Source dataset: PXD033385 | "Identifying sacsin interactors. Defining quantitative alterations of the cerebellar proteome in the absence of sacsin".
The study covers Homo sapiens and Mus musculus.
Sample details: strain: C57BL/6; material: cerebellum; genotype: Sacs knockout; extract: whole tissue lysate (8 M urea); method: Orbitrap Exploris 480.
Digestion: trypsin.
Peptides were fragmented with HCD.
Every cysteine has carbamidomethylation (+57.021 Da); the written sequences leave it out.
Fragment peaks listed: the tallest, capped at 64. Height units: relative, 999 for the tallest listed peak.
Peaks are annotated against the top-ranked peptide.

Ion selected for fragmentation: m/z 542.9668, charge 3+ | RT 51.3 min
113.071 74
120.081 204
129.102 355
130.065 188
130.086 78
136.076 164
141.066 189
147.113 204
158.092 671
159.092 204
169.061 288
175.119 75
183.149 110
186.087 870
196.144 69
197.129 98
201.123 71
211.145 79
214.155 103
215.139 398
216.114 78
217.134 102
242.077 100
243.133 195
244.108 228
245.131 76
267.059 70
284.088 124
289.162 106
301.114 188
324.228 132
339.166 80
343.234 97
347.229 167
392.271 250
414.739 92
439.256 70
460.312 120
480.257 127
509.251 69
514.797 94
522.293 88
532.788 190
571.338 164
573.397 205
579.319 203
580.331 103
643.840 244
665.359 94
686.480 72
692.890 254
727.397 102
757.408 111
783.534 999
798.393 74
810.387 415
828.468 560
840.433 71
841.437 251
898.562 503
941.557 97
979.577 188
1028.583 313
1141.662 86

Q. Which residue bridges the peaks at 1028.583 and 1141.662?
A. The separation is 113.079, consistent with leucine or isoleucine (L/I) at residue mass 113.084.

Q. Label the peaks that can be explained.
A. {"147.113": "y(1) +K", "828.468": "y(7)", "414.739": "y(7)(2+)", "941.557": "y(8) +L", "1028.583": "y(9) +S", "514.797": "y(9)(2+)", "1141.662": "y(10) +L", "571.338": "y(10)(2+)", "692.890": "y(12)(2+) +GW", "757.408": "y(13)(2+) +E", "243.133": "b(2) +LE", "129.102": "y(1)-H2O", "130.086": "y(1)-NH3", "215.139": "a(2)", "159.092": "imm(W)"}

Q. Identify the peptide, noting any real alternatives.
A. LEGWLSLPVRNNTK - high, 90%
Probably mixed in: NADPILISLK [z=2] - b(2) 186.087, b(3) 301.114, y(3) 347.229, y(4) 460.312, y(5) 573.397, y(6) 686.480, y(7) 783.534, y(8) 898.562